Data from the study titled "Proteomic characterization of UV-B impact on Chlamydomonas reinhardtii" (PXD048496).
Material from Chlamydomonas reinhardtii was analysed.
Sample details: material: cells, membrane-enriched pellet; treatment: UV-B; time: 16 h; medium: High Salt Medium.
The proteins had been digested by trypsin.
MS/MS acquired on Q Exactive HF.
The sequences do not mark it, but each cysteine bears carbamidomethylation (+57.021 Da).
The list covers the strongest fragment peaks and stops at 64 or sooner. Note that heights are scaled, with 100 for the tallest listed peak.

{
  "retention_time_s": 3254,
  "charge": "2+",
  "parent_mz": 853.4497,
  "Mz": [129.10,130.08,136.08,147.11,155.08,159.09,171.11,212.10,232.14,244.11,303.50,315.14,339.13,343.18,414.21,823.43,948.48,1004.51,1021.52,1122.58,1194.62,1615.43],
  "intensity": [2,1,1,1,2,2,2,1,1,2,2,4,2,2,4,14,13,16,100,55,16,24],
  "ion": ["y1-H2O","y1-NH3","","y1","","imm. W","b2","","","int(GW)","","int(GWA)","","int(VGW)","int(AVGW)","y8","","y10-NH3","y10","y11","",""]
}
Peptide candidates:
1. VAVGWATPTGTGFNSLK - 0.90
Modified residues: none; Calculated mass: 1704.8835 Da; Error: +0.8 ppm; Intensity explained: 76%; Cleavages seen: 5 of 16; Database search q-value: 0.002